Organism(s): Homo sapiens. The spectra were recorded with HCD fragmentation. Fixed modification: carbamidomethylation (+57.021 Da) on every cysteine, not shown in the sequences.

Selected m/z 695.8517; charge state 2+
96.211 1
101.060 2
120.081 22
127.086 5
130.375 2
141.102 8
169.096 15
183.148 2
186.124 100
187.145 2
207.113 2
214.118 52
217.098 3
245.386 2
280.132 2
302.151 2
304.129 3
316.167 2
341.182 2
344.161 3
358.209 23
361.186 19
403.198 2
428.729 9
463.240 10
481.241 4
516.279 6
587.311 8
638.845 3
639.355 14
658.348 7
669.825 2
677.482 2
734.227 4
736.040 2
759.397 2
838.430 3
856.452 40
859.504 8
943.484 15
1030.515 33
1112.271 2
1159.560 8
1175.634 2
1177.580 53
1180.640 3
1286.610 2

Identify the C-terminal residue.
Lysine (K).

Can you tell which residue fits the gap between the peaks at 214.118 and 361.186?
Observed difference: 147.068. Matching residue: phenylalanine (F). Residue mass: 147.068.

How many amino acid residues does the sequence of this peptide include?
14 residues.

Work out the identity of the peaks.
358.209 y3 +PNK; 516.279 y5 +GT; 587.311 y6 +A; 658.348 y7 +A; 759.397 y8 +T; 856.452 y9 +P; 428.729 y9++; 943.484 y10 +S; 1030.515 y11 +S; 1177.580 y12 +F; 214.118 b2 +NV; 361.186 b3 +F; 341.182 y3-NH3; 838.430 y9-H2O; 463.240 y10-H2O++; 1159.560 y12-H2O; 344.161 b3-NH3; 186.124 a2; 120.081 F immonium

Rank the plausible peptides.
NVFSSPTAAGTPNK [very high]

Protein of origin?
Caldesmon (CALD1, Q05682), residues 720 to 733.

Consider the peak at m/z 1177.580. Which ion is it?
The peak at m/z 1177.580 is y12: the last 12 residues (FSSPTAAGTPNK), charge 1+.